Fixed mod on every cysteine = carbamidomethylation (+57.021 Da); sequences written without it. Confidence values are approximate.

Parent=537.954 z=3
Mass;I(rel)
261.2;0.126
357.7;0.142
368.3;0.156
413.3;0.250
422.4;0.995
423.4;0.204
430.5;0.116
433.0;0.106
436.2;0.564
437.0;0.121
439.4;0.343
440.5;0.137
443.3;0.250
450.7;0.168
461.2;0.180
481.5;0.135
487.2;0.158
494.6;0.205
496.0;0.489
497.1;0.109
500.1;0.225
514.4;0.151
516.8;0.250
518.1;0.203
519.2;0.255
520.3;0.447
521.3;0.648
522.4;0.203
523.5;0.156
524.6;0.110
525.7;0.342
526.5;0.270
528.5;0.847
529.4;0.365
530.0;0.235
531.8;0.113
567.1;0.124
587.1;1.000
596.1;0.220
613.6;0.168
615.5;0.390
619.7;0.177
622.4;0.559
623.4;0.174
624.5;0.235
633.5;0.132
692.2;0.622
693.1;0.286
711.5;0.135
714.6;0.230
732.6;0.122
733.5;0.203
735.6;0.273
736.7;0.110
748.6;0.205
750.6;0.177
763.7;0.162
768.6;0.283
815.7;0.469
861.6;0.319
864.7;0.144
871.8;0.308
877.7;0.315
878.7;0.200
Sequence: VDHSVPIEITVGAM[+15.9949]K
Confidence in the match: 0.99
Theoretical neutral mass: 1610.8338 Da
Explained intensity: 39%
Bonds covered: 7 of 14
Neutral mass: 1610.840 Da
Residues whose order the peaks leave open: V1-I7, A13-M14
Annotated peaks:
368.3  y7^2
422.4  y4
423.4  y4 isotope
433.0  y8^2
439.4  b4 or b8^2
496.0  b9^2
521.3  y5
522.4  y5 isotope
587.1  b11-H2O^2 or y11^2
596.1  b11^2
622.4  y6
623.4  y6 isotope
624.5  b12^2
733.5  b14^2
735.6  y7
736.7  y7 isotope
748.6  b7
864.7  y8
877.7  b8
878.7  b8 isotope

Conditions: Sampled organism(s): Selaginella moellendorffii. The sample: run type: fraction series; material: green tissue; extract: native protein extract, size exclusion chromatography; fraction: SEC fraction 30. Proteolysis: trypsin. Instrument used: Orbitrap Fusion Lumos. The fragment scans are low resolution (about ±0.5 m/z).